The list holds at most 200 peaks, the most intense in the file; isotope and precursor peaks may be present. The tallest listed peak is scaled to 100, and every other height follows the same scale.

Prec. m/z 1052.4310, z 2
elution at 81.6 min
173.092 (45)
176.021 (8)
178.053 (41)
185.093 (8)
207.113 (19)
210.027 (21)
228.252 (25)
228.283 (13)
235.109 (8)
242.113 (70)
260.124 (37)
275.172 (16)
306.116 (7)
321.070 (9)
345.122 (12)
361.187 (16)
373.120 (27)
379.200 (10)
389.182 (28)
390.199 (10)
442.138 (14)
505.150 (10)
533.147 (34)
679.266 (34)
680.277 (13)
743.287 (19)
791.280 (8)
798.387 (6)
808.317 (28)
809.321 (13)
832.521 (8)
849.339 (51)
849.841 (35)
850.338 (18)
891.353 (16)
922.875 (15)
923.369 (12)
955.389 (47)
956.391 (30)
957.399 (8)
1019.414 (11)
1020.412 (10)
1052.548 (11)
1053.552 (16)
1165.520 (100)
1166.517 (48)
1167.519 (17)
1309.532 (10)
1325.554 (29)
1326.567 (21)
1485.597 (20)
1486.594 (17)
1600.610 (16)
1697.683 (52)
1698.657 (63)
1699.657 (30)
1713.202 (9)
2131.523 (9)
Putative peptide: TASFPDC(+57.02)C(+57.02)PIFEC(+57.02)EDGAK
Probability correct: 99%
Modifications: carbamidomethylation on C7, carbamidomethylation on C8 and carbamidomethylation on C13
Chemical formula: C88H130N22O32S3
Calculated mass: 2102.8384 Da
Bond coverage: 12 of 17
Residues whose order the peaks leave open: T1-A2, P9-I10, C13-E14, G16-K18
Fragment assignments:
mz,ion
173.092,b2
207.113,int SF-CO
235.109,int SF
242.113,b3-H2O
260.124,b3
275.172,y3
321.070,int C(+57.02)C(+57.02)
373.120,int PDC(+57.02)
389.182,b4-H2O
390.199,y4
533.147,int PDC(+57.02)C(+57.02)
679.266,y6
743.287,y12²⁺
791.280,y7-NH3
808.317,y7
809.321,y7 iso1
849.339,y14²⁺
849.841,y14²⁺ iso1
850.338,y14²⁺ iso2
922.875,y15²⁺
923.369,y15²⁺ iso1
955.389,y8
956.391,y8 iso1
957.399,y8 iso2
1165.520,y10
1166.517,y10 iso1
1167.519,y10 iso2
1325.554,y11
1326.567,y11 iso1
1485.597,y12
1486.594,y12 iso1
1600.610,y13
1697.683,y14

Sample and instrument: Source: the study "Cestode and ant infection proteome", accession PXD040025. Sample: Temnothorax nylanderi. The peptides result from digestion with trypsin. Setup: Q Exactive HF, HCD.